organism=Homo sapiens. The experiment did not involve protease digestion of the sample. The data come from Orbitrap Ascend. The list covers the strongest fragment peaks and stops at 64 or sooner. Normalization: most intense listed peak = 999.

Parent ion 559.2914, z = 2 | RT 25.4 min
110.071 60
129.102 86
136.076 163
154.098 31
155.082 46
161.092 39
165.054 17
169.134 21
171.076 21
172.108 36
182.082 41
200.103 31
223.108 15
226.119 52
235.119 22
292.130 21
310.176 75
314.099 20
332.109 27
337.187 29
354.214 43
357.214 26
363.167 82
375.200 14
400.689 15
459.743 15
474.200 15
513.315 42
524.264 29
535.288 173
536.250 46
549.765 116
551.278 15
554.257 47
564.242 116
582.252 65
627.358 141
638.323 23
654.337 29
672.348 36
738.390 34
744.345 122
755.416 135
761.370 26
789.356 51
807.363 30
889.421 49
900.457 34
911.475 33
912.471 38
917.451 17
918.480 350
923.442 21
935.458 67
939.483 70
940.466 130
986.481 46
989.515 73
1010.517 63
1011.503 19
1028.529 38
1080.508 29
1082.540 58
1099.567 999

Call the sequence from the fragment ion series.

The precursor, m/z 559.2914 with charge state 2+, has neutral mass 1116.568 Da.

The y series is read from the C-terminus and starts from water plus a proton (19.018):
y2 161.092: +142.074 = a mass that would fit A + A
y4 357.214: +196.122 = possibly P + V
y5 513.315: +156.101 = R
y6 627.358: +114.043 = N
y7 755.416: +128.058 = Q
y8 918.480: +163.064 = Y
y9 989.515: +71.035 = A
Delta mass, final y ion to intact peptide (MH+): 128.06 = Q

Reading from the N-terminal end, the b series starts at a proton (1.007):
b2 200.103: +199.096 = possibly A + Q
b3 363.167: +163.064 = Y
b? 761.370: +398.203 = an unresolved gap
b? 1028.529: +267.159 = an unresolved gap
Step from the final b ion to the whole peptide (MH+ - H2O): 71.04 = A

The complement of y 161.092 lies 71.04 from b 1028.529: A

That gives QAYQNR<196.122>AA; these steps do not settle the rest.

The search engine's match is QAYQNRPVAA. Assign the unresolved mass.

Gap 196.122 -> PV (196.121)
Total: 1116.568 Da calculated, 1116.568 Da from the precursor.

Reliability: firm, 99%
Peak labels:
136.08: Y immonium
161.09: y2
172.11: a2
200.10: b2
357.21: y4
363.17: b3
459.74: y8^2
474.20: b4-NH3
513.32: y5
627.36: y6
738.39: y7-NH3
744.35: b6-NH3
755.42: y7
761.37: b6
918.48: y8
939.48: b8-H2O
940.47: b8-NH3
989.52: y9
1010.52: b9-H2O
1011.50: b9-NH3
1028.53: b9